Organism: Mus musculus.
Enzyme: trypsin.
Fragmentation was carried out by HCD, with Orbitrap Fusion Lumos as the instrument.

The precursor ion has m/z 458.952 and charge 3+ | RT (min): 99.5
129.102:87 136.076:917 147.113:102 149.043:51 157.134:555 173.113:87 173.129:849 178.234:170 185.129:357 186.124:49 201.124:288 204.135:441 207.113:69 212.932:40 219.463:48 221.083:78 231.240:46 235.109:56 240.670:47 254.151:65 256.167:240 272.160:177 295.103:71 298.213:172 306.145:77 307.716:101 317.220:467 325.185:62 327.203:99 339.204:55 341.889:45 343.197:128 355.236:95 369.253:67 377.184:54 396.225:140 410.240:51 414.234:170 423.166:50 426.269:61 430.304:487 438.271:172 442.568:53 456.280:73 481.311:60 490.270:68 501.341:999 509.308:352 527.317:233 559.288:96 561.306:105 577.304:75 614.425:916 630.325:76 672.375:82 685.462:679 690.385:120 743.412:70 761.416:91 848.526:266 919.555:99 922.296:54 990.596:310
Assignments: 147.113 -> y1, 204.135 -> y2, 317.220 -> y3, 430.304 -> y4, 501.341 -> y5, 614.425 -> y6, 307.716 -> y6^2, 685.462 -> y7, 848.526 -> y8, 919.555 -> y9, 990.596 -> y10, 201.124 -> b2, 272.160 -> b3, 456.280 -> b5, 527.317 -> b6, 690.385 -> b7, 761.416 -> b8, 129.102 -> y1-18, 186.124 -> y2-18, 254.151 -> b3-18, 438.271 -> b5-18, 509.308 -> b6-18, 672.375 -> b7-18, 743.412 -> b8-18, 173.129 -> a2, 157.134 -> internal-AI-28, 185.129 -> internal-AI, 207.113 -> internal-AY-28, 235.109 -> internal-AY, 256.167 -> internal-AIA, 298.213 -> internal-LAL, 306.145 -> internal-AAY, 327.203 -> internal-AIAA, 355.236 -> internal-VAIA, 369.253 -> internal-ALAL, 377.184 -> internal-AAYA, 136.076 -> Imm-Y
Putative IDs: {"TVAIAAYALALLGK": "99%"}
PTMs: none | Calculated mass: 1373.8282 Da | Backbone bonds with an ion: 12 of 13 | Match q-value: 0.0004 | Species: Bos taurus | Observed mass: 1373.834 Da | Cleavage: one end was not made by the enzyme | Residues whose order the peaks leave open: T1-V2